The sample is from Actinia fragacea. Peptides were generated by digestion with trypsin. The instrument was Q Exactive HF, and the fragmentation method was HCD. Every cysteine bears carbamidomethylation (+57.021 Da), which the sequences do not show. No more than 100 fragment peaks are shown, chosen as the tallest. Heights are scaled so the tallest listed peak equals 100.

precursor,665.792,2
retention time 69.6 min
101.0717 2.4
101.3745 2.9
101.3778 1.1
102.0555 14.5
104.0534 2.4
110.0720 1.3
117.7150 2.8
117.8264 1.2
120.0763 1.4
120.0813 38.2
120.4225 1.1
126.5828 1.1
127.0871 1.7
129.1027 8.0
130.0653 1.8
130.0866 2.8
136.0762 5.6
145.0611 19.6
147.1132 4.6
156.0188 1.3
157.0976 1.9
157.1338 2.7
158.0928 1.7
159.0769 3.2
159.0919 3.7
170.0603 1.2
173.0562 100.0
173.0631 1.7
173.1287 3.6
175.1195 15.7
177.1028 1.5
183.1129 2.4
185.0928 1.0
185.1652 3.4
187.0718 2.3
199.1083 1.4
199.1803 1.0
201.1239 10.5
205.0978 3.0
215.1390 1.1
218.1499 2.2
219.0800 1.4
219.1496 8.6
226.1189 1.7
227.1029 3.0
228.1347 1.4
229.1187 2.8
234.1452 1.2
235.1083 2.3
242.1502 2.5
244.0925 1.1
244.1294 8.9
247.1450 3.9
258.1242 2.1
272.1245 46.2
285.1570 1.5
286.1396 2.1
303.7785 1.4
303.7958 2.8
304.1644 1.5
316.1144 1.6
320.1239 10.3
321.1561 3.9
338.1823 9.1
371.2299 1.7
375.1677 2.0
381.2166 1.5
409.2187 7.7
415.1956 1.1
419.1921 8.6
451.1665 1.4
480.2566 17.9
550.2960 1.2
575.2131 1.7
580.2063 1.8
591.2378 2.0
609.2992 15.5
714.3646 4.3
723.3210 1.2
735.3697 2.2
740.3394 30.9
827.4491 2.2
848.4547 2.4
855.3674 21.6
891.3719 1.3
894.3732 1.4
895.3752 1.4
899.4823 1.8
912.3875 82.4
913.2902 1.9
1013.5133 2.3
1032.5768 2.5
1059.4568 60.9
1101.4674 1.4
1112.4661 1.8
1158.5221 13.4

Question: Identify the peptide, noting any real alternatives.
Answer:
1. [Carbamyl]-EVFGDMEAAYR | probable

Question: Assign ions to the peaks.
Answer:
mz,ion
102.0555,imm(E)
104.0534,imm(M)
120.0813,imm(F)
136.0762,imm(Y)
145.0611,a(1)
158.0928,y(1)-NH3
173.0562,b(1)
175.1195,y(1)
177.1028,int FG-CO
205.0978,int FG
219.1496,int VF-CO
235.1083,int AY
244.1294,a(2)
247.1450,int VF
272.1245,b(2)
304.1644,int VFG
320.1239,int FGD
321.1561,y(2)-NH3
338.1823,y(2)
409.2187,y(3)
419.1921,b(3)
451.1665,int FGDM
480.2566,y(4)
591.2378,b(5)
609.2992,y(5)
740.3394,y(6)
855.3674,y(7)
894.3732,y(8)-H2O
895.3752,y(8)-H2O M+1
912.3875,y(8)
1059.4568,y(9)
1158.5221,y(10)

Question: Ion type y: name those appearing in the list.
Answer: y1, y2, y3, y4, y5, y6, y7, y8, y9 and y10.